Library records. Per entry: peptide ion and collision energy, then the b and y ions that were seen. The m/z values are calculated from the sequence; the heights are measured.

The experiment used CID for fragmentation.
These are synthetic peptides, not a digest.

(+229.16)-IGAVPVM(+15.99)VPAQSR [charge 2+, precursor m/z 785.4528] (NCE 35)
(1227.6514, 18.18) = y12+
(1099.5929, 9.09) = y10+
(1012.6063, 13.64) = b8+
(1000.5244, 68.16) = y9+
(766.5024, 4.54) = b6+
(657.3679, 4.54) = y6+
(570.3813, 100.00) = b4+
(558.2994, 13.64) = y5+
(471.3128, 45.46) = b3+
(400.2757, 9.09) = b2+
(343.2543, 13.64) = b1+

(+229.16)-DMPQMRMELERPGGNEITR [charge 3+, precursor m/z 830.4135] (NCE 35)
(1248.5736, 10.00) = b8+
(1158.0608, 40.02) = b18++
(1107.5370, 10.00) = b17++
(1073.0217, 100.00) = y18++
(1050.9950, 40.02) = b16++
(1007.5015, 10.00) = y17++
(999.5330, 20.01) = y9+
(986.4736, 20.01) = b15++
(843.4319, 70.02) = y8+
(751.3750, 20.01) = y13++
(746.3792, 20.01) = y7+
(745.8538, 20.01) = b10++
(701.3490, 30.01) = b4+
(689.3577, 10.00) = y6+
(621.3335, 70.02) = y11++
(500.2701, 30.01) = y9++
(389.2507, 20.01) = y3+
(345.1971, 40.02) = b1+

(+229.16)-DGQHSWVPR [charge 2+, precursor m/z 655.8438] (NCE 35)
(1136.5686, 15.00) = b8+
(1039.5159, 79.98) = b7+
(966.4904, 89.99) = y8+
(940.4474, 30.00) = b6+
(909.4689, 10.00) = y7+
(781.4104, 30.00) = y6+
(754.3681, 25.00) = b5+
(667.3361, 20.00) = b4+
(644.3515, 35.01) = y5+
(568.7880, 5.00) = b8++
(557.3195, 15.00) = y4+
(530.2772, 39.99) = b3+
(520.2616, 20.00) = b7++
(483.7488, 5.00) = y8++
(470.7274, 20.00) = b6++
(402.2186, 100.00) = b2+
(377.6877, 20.00) = b5++
(371.2401, 15.00) = y3+
(345.1971, 79.98) = b1+
(334.1717, 5.00) = b4++
(272.1717, 35.01) = y2+

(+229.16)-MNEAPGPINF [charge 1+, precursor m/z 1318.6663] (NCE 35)
(1153.5873, 46.00) = b9+
(1039.5444, 32.01) = b8+
(958.4629, 1.00) = y9+
(926.4603, 4.00) = b7+
(829.4075, 16.00) = b6+
(772.3861, 6.00) = b5+
(715.3774, 9.00) = y7+
(675.3333, 100.00) = b4+
(644.3402, 46.00) = y6+
(604.2962, 54.00) = b3+
(490.2660, 3.00) = y4+
(475.2536, 11.00) = b2+

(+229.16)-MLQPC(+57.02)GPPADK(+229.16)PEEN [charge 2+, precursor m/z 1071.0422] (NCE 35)
(1780.8737, 2.00) = y14+
(1653.8857, 4.00) = b11+
(1539.7311, 52.98) = y12+
(1442.6783, 2.00) = y11+
(1296.6278, 89.99) = b10+
(1282.6477, 13.00) = y10+
(1225.6262, 16.00) = y9+
(1181.6008, 6.00) = b9+
(1128.5735, 5.00) = y8+
(1110.5637, 1.00) = b8+
(1031.5206, 3.00) = y7+
(1013.5110, 10.00) = b7+
(1005.0154, 43.99) = b14++
(960.4836, 5.00) = y6+
(940.4941, 22.00) = b13++
(916.4582, 26.00) = b6+
(890.9405, 1.00) = y14++
(875.9728, 3.00) = b12++
(859.4368, 15.00) = b5+
(845.4566, 77.98) = y5+
(827.4465, 52.98) = b11++
(770.3692, 10.00) = y12++
(699.4061, 2.00) = b4+
(641.8275, 1.00) = y10++
(613.3167, 1.00) = y9++
(602.3533, 100.00) = b3+
(488.1987, 2.00) = y4+
(474.2948, 24.00) = b2+
(361.2107, 15.00) = b1+

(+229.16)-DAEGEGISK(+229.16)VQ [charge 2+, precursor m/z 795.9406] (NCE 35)
(1345.7363, 3.00) = b9+
(1246.6841, 25.00) = y10+
(1175.6470, 13.00) = y9+
(1046.6044, 43.99) = y8+
(989.5829, 9.00) = y7+
(988.4785, 8.00) = b8+
(901.4465, 24.00) = b7+
(860.5403, 40.99) = y6+
(803.5188, 5.00) = y5+
(788.3624, 37.99) = b6+
(731.3409, 46.00) = b5+
(722.9060, 91.02) = b10++
(690.4348, 31.01) = y4+
(673.3718, 100.00) = b9++
(623.8456, 3.00) = y10++
(603.4027, 13.00) = y3+
(602.2983, 16.00) = b4+
(588.3271, 2.00) = y9++
(545.2769, 45.00) = b3+
(523.8058, 2.00) = y8++
(430.7738, 4.00) = y6++
(416.2343, 15.00) = b2+
(402.2631, 2.00) = y5++
(345.1971, 29.00) = b1+

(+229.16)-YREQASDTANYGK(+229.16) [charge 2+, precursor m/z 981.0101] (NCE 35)
(1585.7444, 4.00) = b12+
(1568.7866, 1.00) = y12+
(1528.7229, 4.00) = b11+
(1412.6855, 6.00) = y11+
(1365.6597, 7.00) = b10+
(1283.6429, 5.00) = y10+
(1251.6167, 3.00) = b9+
(1180.5796, 3.00) = b8+
(1155.5844, 5.00) = y9+
(1084.5472, 6.00) = y8+
(1079.5319, 100.00) = b7+
(997.5152, 4.00) = y7+
(964.5049, 14.00) = b6+
(882.4882, 98.00) = y6+
(877.4730, 4.00) = b5+
(806.4358, 5.00) = b4+
(793.3759, 1.00) = b12++
(784.8970, 4.00) = y12++
(781.4406, 8.00) = y5+
(764.8651, 3.00) = b11++
(710.4034, 10.00) = y4+
(706.8464, 1.00) = y11++
(683.3334, 3.00) = b10++
(678.3773, 5.00) = b3+
(642.3251, 1.00) = y10++
(626.3120, 1.00) = b9++
(596.3605, 10.00) = y3+
(578.2958, 2.00) = y9++
(549.3347, 4.00) = b2+
(540.2696, 3.00) = b7++
(433.2972, 8.00) = y2+
(393.2336, 2.00) = b1+
(376.2757, 6.00) = y1+